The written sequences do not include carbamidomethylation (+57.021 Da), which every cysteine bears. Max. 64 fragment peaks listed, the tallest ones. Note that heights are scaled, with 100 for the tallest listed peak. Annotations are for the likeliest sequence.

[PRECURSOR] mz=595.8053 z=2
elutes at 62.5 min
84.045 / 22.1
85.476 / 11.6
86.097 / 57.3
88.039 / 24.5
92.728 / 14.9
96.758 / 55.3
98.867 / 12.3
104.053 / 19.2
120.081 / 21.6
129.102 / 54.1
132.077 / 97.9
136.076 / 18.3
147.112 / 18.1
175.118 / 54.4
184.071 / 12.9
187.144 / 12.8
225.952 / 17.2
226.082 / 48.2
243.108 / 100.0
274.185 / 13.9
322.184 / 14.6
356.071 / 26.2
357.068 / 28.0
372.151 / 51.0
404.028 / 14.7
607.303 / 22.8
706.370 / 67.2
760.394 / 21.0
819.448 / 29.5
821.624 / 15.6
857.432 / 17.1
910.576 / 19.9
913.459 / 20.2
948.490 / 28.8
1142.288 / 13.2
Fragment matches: 243.108 b2, 706.370 y6, 86.097 imm(L/I), 175.118 y1, 372.151 b3, 226.082 b2-NH3, 819.448 y7, 948.490 y8, 607.303 y5, 84.045 imm(E-H2O)
Peptide: NQEIVTETTR
Probability: 0.99
Precursor mass error: +1.8 ppm
Matched intensity: 45%
Cleavages seen: 5 of 9
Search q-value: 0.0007
Source protein: BRO1 domain-containing protein (TRIADDRAFT_38299, B3S8N5)

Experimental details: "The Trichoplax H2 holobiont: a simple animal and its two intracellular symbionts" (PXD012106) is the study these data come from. The origin of the sample is Trichoplax sp. H2. Recorded for this sample: material: whole animals. Proteolysis was carried out with trypsin. Measured on Q Exactive (HCD).